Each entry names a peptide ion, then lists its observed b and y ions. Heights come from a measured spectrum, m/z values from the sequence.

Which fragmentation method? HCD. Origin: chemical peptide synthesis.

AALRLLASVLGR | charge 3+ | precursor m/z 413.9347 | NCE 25
143.081 : 12 b2
173.116 : 5 y3++
175.119 : 8 y1
206.637 : 2 b4++
222.650 : 5 y4++
232.140 : 32 y2
263.179 : 4 b5++
266.166 : 4 y5++
301.685 : 2 y6++
319.721 : 7 b6++
345.224 : 100 y3
355.240 : 3 b7++
398.756 : 3 b8++
412.267 : 8 b4
444.293 : 30 y4
492.819 : 8 y9++
525.351 : 21 b5
531.325 : 64 y5
549.361 : 92 y10++
584.880 : 37 y11++
602.362 : 41 y6
638.435 : 34 b6
709.472 : 28 b7
715.446 : 2 y7
796.504 : 27 b8
895.572 : 11 b9

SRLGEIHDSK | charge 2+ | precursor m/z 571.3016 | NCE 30
147.113 : 32 y1
234.145 : 92 y2
244.140 : 7 b2
349.172 : 28 y3
397.219 : 21 b7++
454.733 : 84 b8++
486.231 : 18 y4
498.249 : 61 b9++
543.289 : 40 b5
599.315 : 10 y5
656.373 : 32 b6
785.379 : 4 y7
793.432 : 38 b7
898.463 : 8 y8
908.458 : 100 b8
995.490 : 8 b9

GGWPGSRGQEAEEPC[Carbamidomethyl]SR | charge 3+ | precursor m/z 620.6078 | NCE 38
175.119 : 7 y1
260.121 : 7 y4++
262.151 : 5 y2
301.130 : 5 b3
422.182 : 4 y3
519.234 : 50 y4
648.277 : 13 y5
703.310 : 4 y12++
731.821 : 19 y13++
777.320 : 10 y6
780.347 : 100 y14++
848.357 : 8 y7
977.399 : 3 y8
1162.479 : 5 y10

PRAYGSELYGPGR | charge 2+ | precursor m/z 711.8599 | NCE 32
175.119 : 42 y1
254.161 : 59 b2
329.193 : 7 y3
386.215 : 23 y4
549.278 : 19 y5
662.362 : 50 y6
663.333 : 30 y12++
761.358 : 44 b7
874.442 : 25 b8
878.437 : 7 y8
935.458 : 44 y9
1037.505 : 46 b9
1094.526 : 48 b10
1098.521 : 43 y10
1169.559 : 100 y11
1248.601 : 10 b12

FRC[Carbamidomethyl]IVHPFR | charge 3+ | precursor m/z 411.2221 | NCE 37
175.119 : 68 y1
210.124 : 10 y3++
232.607 : 4 b3++
278.653 : 4 y4++
304.177 : 21 b2
322.187 : 33 y2
419.240 : 100 y3
464.207 : 42 b3
556.299 : 15 y4
577.292 : 40 b4
655.367 : 3 y5
676.360 : 27 b5
768.452 : 1 y6
813.419 : 2 b6

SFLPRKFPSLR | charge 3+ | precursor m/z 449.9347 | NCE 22
175.119 : 3 y1
235.108 : 28 b2
236.648 : 9 y4++
288.203 : 1 y2
310.182 : 4 y5++
348.192 : 6 b3
375.235 : 3 y3
438.758 : 15 b7++
472.288 : 17 y4
500.806 : 79 y8++
557.348 : 100 y9++
619.356 : 1 y5
630.882 : 11 y10++
729.441 : 4 b6
876.509 : 3 b7

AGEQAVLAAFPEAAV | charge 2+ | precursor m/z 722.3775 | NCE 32
118.086 : 18 y1
129.066 : 4 b2
189.123 : 38 y2
258.108 : 20 b3
260.160 : 8 y3
386.167 : 21 b4
389.203 : 3 y4
457.204 : 33 b5
486.256 : 100 y5
556.273 : 35 b6
633.324 : 41 y6
669.357 : 23 b7
740.394 : 33 b8
775.398 : 3 y8
811.431 : 54 b9
888.483 : 5 y9
958.499 : 44 b10
1184.595 : 4 b12

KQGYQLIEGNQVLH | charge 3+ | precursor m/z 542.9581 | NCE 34
156.077 : 68 y1
257.161 : 6 b2
269.161 : 73 y2
303.156 : 30 b5++
305.669 : 1 y5++
314.182 : 5 b3
359.698 : 6 b6++
368.229 : 21 y3
455.243 : 2 y8++
477.246 : 18 b4
496.288 : 6 y4
605.304 : 75 b5
610.331 : 7 y5
667.352 : 41 y6
718.388 : 100 b6
796.395 : 48 y7
831.472 : 10 b7
909.479 : 10 y8
960.515 : 2 b8
1022.563 : 1 y9

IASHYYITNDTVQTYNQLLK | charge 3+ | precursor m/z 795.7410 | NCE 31
147.113 : 32 y1
185.128 : 8 b2
187.144 : 1 y3++
260.197 : 24 y2
373.281 : 17 y3
389.727 : 1 y6++
409.219 : 14 b4
475.243 : 6 b8++
501.340 : 13 y4
504.280 : 4 y8++
532.264 : 6 b9++
553.814 : 1 y9++
572.283 : 39 b5
589.777 : 20 b10++
615.382 : 34 y5
640.301 : 29 b11++
735.346 : 65 b6
778.446 : 51 y6
804.389 : 2 b14++
848.430 : 79 b7
879.493 : 87 y7
949.478 : 23 b8
1007.552 : 100 y8
1063.521 : 11 b9
1106.620 : 23 y9
1178.548 : 23 b10
1207.668 : 6 y10
1279.595 : 19 b11
1322.695 : 2 y11
1378.664 : 8 b12

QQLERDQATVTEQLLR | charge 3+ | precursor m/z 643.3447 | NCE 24
175.119 : 2 y1
257.124 : 2 b2
288.203 : 2 y2
380.222 : 3 y6++
385.693 : 1 b6++
401.287 : 2 y3
429.756 : 1 y7++
485.241 : 1 b8++
529.346 : 5 y4
535.765 : 2 b9++
637.341 : 100 y11++
658.388 : 7 y5
715.392 : 2 y12++
759.436 : 20 y6
779.913 : 4 y13++
836.455 : 10 y14++
858.504 : 7 y7
900.484 : 1 y15++
959.552 : 5 y8
1030.589 : 1 y9

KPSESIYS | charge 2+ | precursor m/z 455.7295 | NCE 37
106.050 : 68 y1
226.155 : 22 b2
269.113 : 37 y2
313.187 : 8 b3
442.230 : 11 b4
529.262 : 42 b5
642.346 : 100 b6
805.409 : 9 b7

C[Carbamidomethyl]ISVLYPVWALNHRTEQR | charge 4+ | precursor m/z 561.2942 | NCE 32
175.119 : 5 y1
274.122 : 8 b2
303.178 : 9 y2
361.154 : 3 b3
413.718 : 2 y6++
432.220 : 5 y3
460.222 : 5 b4
470.739 : 3 y7++
502.936 : 14 y12+++
527.281 : 10 y8++
533.268 : 2 y4
557.290 : 3 y13+++
562.800 : 22 y9++
573.307 : 8 b5
647.333 : 9 b16+++
655.839 : 100 y10++
705.373 : 28 y11++
736.370 : 8 b6
753.900 : 67 y12++
835.432 : 13 y13++
891.974 : 8 y14++

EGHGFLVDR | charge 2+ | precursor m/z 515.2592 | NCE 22
175.119 : 14 y1
290.146 : 5 y2
324.130 : 20 b3
381.152 : 8 b4
389.214 : 7 y3
422.227 : 100 y7++
450.738 : 17 y8++
502.298 : 12 y4
528.220 : 5 b5
641.304 : 4 b6
649.367 : 12 y5
706.388 : 54 y6
740.373 : 2 b7
843.447 : 1 y7
855.400 : 7 b8